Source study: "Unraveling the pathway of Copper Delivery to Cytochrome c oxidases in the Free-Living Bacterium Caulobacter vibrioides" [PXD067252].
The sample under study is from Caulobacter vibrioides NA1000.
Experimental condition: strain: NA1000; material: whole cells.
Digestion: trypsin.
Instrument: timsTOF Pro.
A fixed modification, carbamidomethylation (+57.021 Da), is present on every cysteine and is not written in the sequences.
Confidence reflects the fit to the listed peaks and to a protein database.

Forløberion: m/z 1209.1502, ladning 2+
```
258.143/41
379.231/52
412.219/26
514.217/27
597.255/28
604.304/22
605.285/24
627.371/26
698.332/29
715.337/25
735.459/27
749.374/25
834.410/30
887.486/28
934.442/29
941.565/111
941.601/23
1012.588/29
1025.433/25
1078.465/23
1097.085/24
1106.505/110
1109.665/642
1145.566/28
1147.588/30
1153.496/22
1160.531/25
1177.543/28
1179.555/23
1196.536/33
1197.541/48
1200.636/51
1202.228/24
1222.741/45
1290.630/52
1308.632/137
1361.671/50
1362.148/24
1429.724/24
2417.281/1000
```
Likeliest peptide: VESSESLQTYAIPAPISGVIVEK (tentative)
Explained peaks: 941.565 is y9, 1109.665 is y11, 1222.741 is y12, 1308.632 is b12, 258.143 is y2-H2O, 627.371 is y6-NH3, 514.217 is b5-H2O, 1106.505 is b10-H2O, 1177.543 is b11-H2O, 1290.630 is b12-H2O, 1200.636 is parent-NH3++, 2417.281 is parent